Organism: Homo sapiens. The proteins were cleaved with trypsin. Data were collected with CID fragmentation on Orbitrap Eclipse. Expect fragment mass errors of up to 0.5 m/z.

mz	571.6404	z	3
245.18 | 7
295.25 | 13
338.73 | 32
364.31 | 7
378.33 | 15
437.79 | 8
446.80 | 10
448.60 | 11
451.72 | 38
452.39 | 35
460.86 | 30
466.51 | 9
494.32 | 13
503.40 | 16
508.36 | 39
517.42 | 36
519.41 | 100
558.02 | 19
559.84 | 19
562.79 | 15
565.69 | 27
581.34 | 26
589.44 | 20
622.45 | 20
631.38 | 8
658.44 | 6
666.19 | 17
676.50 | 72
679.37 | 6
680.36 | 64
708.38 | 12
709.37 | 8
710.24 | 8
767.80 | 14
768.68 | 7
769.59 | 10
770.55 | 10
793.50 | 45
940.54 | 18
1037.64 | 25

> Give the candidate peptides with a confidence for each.
1) [+304.2071]-FHSPFIVENYR - 99%

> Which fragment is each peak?
ion	m/z
y(4)	581.34
y(5)	680.36
y(6)	793.50
y(7)	940.54
y(8)	1037.64
y(8)²⁺	519.41
y(9)²⁺	562.79
b(2)	589.44
b(2)²⁺	295.25
b(3)	676.50
b(3)²⁺	338.73
b(5)²⁺	460.86
b(6)²⁺	517.42
b(3)-H2O	658.44
b(6)-H2O²⁺	508.36
b(7)-H2O²⁺	558.02
b(9)-H2O²⁺	679.37
b(1) or y(3)	452.39
b(8)-H2O²⁺ or y(10)-H2O²⁺	622.45
y(10)²⁺ or b(8)²⁺	631.38
p-H2O³⁺	565.69